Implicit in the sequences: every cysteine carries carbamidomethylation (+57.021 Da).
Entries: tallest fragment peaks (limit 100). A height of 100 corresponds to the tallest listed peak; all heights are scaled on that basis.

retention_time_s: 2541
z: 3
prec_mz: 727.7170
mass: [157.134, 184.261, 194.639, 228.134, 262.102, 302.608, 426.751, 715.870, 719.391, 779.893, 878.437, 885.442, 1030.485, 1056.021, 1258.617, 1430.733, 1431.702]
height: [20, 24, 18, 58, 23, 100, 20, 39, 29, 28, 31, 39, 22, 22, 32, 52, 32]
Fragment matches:
878.437  y7
1430.733  y12
715.870  y12^2
779.893  y14^2 +GA
885.442  y16^2 +PN
228.134  b3 +GVA
Call: GVAIAPNGAPQAQKFEINEAR (highly likely)
Modified residues: none
Explained intensity: 42%
Bonds covered: 5 of 20
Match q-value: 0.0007
From protein: Nucleolar protein 58 (ASPBRDRAFT_116204, A0A1L9UW21)
Precursor neutral mass: 2180.129 Da

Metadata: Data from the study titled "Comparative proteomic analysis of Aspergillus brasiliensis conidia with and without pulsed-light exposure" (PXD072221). Origin (species): Aspergillus brasiliensis CBS 101740. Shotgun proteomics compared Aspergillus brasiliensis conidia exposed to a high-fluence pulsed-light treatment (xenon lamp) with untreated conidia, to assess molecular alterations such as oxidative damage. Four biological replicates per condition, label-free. The sample was digested using trypsin. Recorded on Q Exactive HF.